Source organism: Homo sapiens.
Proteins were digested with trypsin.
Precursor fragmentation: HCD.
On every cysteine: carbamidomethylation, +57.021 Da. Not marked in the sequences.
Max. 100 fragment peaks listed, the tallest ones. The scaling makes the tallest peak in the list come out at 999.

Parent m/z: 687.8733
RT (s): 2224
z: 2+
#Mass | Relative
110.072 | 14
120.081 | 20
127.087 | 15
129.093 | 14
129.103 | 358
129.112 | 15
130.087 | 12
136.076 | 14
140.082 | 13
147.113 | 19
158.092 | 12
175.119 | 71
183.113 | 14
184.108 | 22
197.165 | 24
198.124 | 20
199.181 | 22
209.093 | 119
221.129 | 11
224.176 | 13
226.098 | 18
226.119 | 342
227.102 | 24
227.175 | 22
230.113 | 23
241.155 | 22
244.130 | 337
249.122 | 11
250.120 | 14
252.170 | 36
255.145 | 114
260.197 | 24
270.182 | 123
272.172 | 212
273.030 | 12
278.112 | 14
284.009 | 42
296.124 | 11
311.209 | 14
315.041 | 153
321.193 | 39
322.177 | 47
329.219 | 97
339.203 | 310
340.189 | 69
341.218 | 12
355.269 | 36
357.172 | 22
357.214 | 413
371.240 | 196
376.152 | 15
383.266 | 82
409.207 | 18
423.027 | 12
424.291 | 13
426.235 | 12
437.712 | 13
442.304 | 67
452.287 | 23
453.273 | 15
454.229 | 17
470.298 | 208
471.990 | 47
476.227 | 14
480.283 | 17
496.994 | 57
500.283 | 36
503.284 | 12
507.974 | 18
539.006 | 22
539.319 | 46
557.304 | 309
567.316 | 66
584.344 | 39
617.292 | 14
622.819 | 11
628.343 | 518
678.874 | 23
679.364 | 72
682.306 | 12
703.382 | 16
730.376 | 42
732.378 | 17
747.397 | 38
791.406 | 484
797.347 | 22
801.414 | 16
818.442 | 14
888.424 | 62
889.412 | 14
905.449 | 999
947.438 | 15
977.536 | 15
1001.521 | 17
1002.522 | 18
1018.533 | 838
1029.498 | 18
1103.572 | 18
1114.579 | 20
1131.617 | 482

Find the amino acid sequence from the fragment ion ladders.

Taking the precursor at m/z 687.8733 with its charge of 2+, we get a neutral mass of 1373.732 Da.

The y series goes from the C-terminus, and its starting value is water plus a proton (19.018):
y1 175.119: +156.101 = R
y2 272.172: +97.053 = P
y3 371.240: +99.068 = V
y4 500.283: +129.043 = E
y5 557.304: +57.021 = G
y6 628.343: +71.039 = A
y7 791.406: +163.063 = Y
y8 905.449: +114.043 = N
y9 1018.533: +113.084 = L/I
y10 1131.617: +113.084 = L/I
From the end of the y ladder to the whole peptide (MH+): 243.12 = maybe D + K, or R + S; order not shown

Reading the b ions from the N-terminus, with a proton (1.007) as the start:
b2 244.130: +243.123 = maybe D + K, or R + S; order not shown
b3 357.214: +113.084 = L/I
b4 470.298: +113.084 = L/I
b5 584.344: +114.046 = N
b7 818.442: +234.098 = maybe A + Y, or F + S, or H + P; order not shown
b? 1103.572: +285.130 = maybe E + R, or V + W; order not shown
Last b ion to whole peptide (MH+, less water): 253.16 = maybe P + R; order not shown

Partial sequence: [gap 243.123]LLNYAGEVPR. I and L are not distinguished.

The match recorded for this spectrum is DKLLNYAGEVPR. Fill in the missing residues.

DK accounts for the 243.123 gap (calc. 243.122).
Total: 1373.730 Da calculated, 1373.732 Da from the precursor.

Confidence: 99%
Ions assigned:
mz,ion
175.12,y1
272.17,y2
371.24,y3
500.28,y4
557.30,y5
628.34,y6
791.41,y7
905.45,y8
1018.53,y9
1131.62,y10
244.13,b2
357.21,b3
470.30,b4
584.34,b5
818.44,b7
1103.57,b10
158.09,y1-NH3
255.15,y2-NH3
888.42,y8-NH3
226.12,b2-H2O
227.10,b2-NH3
339.20,b3-H2O
340.19,b3-NH3
452.29,b4-H2O
453.27,b4-NH3
567.32,b5-NH3
730.38,b6-NH3
801.41,b7-NH3
329.22,a3
442.30,a4
678.87,precursor-H2O²⁺
679.36,precursor-NH3²⁺
199.18,int(LL-CO)
227.18,int(LL)
250.12,int(NY-CO)
278.11,int(NY)
341.22,int(LLN)
355.27,int(KLL)
129.11,R immonium
136.08,Y immonium